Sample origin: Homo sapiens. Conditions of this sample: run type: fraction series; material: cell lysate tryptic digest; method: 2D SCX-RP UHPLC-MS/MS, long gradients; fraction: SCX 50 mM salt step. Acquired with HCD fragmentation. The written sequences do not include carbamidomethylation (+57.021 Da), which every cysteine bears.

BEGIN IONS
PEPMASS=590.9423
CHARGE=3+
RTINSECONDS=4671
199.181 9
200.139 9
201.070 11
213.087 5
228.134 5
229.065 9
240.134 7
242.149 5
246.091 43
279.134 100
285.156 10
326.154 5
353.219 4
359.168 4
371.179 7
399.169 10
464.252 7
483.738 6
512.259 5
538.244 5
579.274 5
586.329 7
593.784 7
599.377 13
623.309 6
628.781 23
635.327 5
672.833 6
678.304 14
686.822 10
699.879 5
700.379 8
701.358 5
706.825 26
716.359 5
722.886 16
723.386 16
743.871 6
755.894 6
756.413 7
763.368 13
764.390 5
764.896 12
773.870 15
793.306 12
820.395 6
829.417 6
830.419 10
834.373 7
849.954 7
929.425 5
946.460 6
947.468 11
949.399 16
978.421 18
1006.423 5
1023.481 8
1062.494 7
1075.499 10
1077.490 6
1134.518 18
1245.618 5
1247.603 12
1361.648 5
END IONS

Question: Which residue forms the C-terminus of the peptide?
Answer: Y = tyrosine.

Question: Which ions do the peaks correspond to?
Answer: 279.134: y2, 246.091: b2, 706.825: y13++, 628.781: y11++, 678.304: y12++, 763.368: y14++, 285.156: NLG internal, 399.169: b4-NH3, 229.065: b2-NH3, 464.252: y4, 820.395: y15++, 579.274: y5, 228.134: VGA internal

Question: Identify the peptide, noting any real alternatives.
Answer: MNLGVGAYRDDN[+0.9840]GKPY, probability 99%

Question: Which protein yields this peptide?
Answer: Aspartate aminotransferase, mitochondrial (GOT2, P00505), residues 60 to 75.